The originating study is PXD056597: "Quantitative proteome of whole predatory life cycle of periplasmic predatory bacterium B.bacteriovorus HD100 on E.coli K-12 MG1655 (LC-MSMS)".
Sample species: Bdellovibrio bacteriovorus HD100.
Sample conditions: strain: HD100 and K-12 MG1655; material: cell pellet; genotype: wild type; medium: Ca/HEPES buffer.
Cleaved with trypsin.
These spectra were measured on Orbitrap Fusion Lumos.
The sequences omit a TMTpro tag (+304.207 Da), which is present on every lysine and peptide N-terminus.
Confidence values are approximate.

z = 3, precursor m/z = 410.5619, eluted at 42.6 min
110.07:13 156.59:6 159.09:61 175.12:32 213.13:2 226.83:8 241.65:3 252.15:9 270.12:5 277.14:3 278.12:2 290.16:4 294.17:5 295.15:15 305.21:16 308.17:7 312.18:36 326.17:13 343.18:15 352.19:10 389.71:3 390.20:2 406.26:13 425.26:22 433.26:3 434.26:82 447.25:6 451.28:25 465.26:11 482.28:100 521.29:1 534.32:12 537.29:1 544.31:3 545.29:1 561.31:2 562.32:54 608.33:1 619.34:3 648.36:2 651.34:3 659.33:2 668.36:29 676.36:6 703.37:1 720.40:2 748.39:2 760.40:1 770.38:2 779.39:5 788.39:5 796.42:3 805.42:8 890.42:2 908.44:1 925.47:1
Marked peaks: immonium H = 110.07, y2^2+ = 156.59, immonium W = 159.09, y1 = 175.12, y3^2+ = 213.13, y4^2+ = 241.65, y2-H2O = 294.17, y2-NH3 = 295.15, intact tag = 305.21, internal GIH = 308.17, y2 = 312.18, y5-NH3^2+ = 326.17, y6-NH3^2+ = 390.20, a1 = 406.26, y3 = 425.26, b1 = 434.26, y4-NH3 = 465.26, y4 = 482.28, a2 = 534.32, b2-H2O = 544.31, b2-NH3 = 545.29, b2 = 562.32, y5-NH3 = 651.34, y5 = 668.36, a3 = 720.40, b3 = 748.39, y6-NH3 = 779.39, b4-NH3 = 788.39, y6 = 796.42, b4 = 805.42
Possible identities:
  EQWGIHR | 99%
Modified residues: only the fixed ones | Error: +0.1 ppm | Intensity explained: 83% | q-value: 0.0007 | Protein match: ATP synthase subunit beta (atpD, Q6MGM7) | Position in protein: 111-117 | Organism: Bdellovibrio bacteriovorus | Measured neutral mass: 1228.664 Da | Order taken from the database: none